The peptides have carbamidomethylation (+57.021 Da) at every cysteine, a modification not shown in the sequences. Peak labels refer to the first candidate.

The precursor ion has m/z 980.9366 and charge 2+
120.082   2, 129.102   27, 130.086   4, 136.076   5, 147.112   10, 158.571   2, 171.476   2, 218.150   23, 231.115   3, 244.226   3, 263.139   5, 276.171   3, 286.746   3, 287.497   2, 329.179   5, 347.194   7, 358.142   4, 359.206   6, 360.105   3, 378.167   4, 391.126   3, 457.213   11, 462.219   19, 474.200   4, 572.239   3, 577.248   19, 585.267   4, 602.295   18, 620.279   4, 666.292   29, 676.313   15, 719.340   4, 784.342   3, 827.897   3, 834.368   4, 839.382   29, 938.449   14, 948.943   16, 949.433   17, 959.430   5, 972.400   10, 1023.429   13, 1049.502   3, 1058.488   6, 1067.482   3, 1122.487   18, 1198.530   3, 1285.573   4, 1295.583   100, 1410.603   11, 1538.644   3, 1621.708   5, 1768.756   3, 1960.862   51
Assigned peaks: 147.11 y1, 218.15 y2, 347.19 y3, 462.22 y4, 577.25 y5, 676.31 y6, 839.38 y7, 938.45 y8, 1067.48 y9, 1198.53 y10, 1295.58 y11, 1410.60 y12, 1538.64 y13, 276.17 b2, 666.29 b5, 1023.43 b8, 1122.49 b9, 1285.57 b10, 129.10 y1-H2O, 130.09 y1-NH3, 329.18 y3-H2O, 1621.71 y14-CH4SO, 359.21 b3-CH4SO, 602.30 b5-CH4SO, 959.43 b8-CH4SO, 948.94 precursor-CH4SO^2, 1960.86 precursor, 263.14 internal VY, 358.14 internal PME, 360.11 internal DDE, 378.17 internal YVD, 391.13 internal M[+15.9949]QD, 457.21 internal PMEV, 620.28 internal PMEVY, 719.34 internal PMEVYV, 120.08 imm(F), 136.08 imm(Y)
Peptide call: KFM[+15.9949]QDPMEVYVDDEAK
Confidence: 99%
Calculated monoisotopic mass: 1959.8594 Da | Backbone bonds with an ion: 14 of 15 | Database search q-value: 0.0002 | Species: Spodoptera frugiperda | Precursor neutral mass: 1959.859 Da | Stretches of unproven order: K1-F2

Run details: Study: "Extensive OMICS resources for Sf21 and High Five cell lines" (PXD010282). Species in the dataset: Spodoptera frugiperda and Trichoplusia ni. Conditions of this sample: strain: High Five; material: cells; extract: tryptic peptides, high pH reversed-phase prefractionated; method: MaxQuant Andromeda peak list, HCD FTMS. Protein digestion was performed with trypsin. The peak lists were processed by MaxQuant, which moves fragments of known charge to their 1+ m/z.